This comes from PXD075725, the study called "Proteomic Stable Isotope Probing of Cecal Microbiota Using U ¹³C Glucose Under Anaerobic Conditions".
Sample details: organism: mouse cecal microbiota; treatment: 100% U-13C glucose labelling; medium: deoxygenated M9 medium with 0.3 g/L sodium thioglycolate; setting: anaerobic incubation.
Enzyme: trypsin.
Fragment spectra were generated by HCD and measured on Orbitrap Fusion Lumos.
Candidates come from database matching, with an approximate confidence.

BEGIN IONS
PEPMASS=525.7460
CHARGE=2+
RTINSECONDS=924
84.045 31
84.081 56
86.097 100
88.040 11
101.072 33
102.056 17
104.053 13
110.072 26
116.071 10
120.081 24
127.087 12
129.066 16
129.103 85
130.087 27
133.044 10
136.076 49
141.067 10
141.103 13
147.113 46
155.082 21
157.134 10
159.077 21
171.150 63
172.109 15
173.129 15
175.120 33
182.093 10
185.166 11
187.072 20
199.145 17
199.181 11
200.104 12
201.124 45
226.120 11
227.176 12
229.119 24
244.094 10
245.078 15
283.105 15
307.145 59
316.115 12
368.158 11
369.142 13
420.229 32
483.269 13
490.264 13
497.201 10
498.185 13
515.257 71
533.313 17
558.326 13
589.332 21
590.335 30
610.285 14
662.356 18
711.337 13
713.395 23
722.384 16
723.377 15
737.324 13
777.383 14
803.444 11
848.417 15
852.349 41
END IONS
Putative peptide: VVDFNGEDR
ID confidence: high
Could also be: none
Mods: none
Monoisotopic mass: 1049.4778 Da
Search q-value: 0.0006
Peak assignments:
* 84.05 = imm. E-H2O
* 88.04 = imm. D
* 102.06 = imm. E
* 120.08 = imm. F
* 171.15 = a2+
* 175.12 = y1+
* 199.15 = b2+
* 737.32 = y6+
* 852.35 = y7+